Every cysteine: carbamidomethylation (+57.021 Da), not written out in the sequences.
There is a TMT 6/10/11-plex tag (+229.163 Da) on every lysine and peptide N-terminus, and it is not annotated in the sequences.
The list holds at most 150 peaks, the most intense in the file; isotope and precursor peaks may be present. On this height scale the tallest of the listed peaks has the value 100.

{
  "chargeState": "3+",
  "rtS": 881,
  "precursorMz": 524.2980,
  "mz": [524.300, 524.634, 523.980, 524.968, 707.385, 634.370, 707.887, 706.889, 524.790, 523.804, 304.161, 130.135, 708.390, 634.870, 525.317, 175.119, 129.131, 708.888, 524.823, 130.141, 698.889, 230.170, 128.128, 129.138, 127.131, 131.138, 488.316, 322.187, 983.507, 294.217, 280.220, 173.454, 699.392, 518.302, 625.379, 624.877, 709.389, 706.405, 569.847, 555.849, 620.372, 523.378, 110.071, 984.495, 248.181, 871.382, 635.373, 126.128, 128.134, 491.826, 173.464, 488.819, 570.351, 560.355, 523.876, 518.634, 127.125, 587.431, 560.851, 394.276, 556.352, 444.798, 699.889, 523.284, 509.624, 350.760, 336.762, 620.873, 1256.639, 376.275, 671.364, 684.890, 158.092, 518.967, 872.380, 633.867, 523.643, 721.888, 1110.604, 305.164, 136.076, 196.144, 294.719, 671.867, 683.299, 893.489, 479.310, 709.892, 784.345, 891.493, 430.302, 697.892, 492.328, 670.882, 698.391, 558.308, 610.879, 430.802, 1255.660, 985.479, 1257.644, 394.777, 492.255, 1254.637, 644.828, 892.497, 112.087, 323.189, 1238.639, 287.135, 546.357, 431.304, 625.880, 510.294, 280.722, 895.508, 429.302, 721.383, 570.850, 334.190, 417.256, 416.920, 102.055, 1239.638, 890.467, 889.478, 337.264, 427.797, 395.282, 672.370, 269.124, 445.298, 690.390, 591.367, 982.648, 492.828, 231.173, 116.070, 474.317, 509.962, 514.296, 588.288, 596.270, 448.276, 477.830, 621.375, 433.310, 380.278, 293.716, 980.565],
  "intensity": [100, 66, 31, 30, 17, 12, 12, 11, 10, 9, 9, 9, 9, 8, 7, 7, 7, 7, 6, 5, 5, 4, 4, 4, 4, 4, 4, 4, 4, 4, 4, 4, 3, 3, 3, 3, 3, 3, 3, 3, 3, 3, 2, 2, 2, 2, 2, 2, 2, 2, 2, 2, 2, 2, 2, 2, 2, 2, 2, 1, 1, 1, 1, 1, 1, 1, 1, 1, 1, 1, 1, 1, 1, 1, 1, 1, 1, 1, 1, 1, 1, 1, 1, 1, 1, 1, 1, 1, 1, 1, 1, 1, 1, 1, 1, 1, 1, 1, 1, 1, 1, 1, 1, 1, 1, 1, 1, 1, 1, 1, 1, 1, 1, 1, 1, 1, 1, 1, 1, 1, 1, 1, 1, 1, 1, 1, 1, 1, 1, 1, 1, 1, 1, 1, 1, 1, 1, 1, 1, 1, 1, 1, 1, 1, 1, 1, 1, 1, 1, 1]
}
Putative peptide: KISTSYEER
ID confidence: 99%
Also possible: n/a
Formula: C63[13C]8H117N15[15N]2O22 | Calculated monoisotopic mass: 1569.8768 Da | Mass error: -3.0 ppm | Matched intensity: 59% | Bonds covered: 8 of 8 | Precursor neutral mass: 1569.872 Da
Annotated peaks:
parent+++ 524.300
parent+++ iso1 524.634
parent+++ iso2 524.968
b7++ 634.370
y2 304.161
tag reporter 130.135
b7++ iso1 634.870
y1 175.119
tag reporter 129.131
tag reporter 130.141
b8++ 698.889
intact tag 230.170
tag reporter 128.128
tag reporter 129.138
tag reporter 127.131
tag reporter 131.138
b5++ 488.316
b1++ 294.217
b8++ iso1 699.392
b6++ 569.847
y7 871.382
b7++ iso2 635.373
tag reporter 126.128
tag reporter 128.134
b5++ iso1 488.819
b6++ iso1 570.351
tag reporter 127.125
b1 587.431
b3++ 394.276
b4++ 444.798
b8++ iso2 699.889
b2++ 350.760
y1-NH3 158.092
y7 iso1 872.380
y2 iso1 305.164
immonium Y 136.076
b1++ iso1 294.719
y5 683.299
b5-H2O++ 479.310
y6 784.345
b3++ iso1 394.777
immonium R-NH3 112.087
y2-NH3 287.135
b6++ iso2 570.850
immonium E 102.055
b3++ iso2 395.282
b4++ iso1 445.298
intact tag iso1 231.173
y4 596.270

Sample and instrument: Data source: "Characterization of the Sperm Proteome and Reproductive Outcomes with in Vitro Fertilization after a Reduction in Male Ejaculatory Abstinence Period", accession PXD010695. This sample is of Homo sapiens origin. Experimental condition: material: sperm from semen; clinical group: normal. Digestion enzyme: trypsin. Fragmentation was carried out by HCD, with Orbitrap Fusion as the instrument.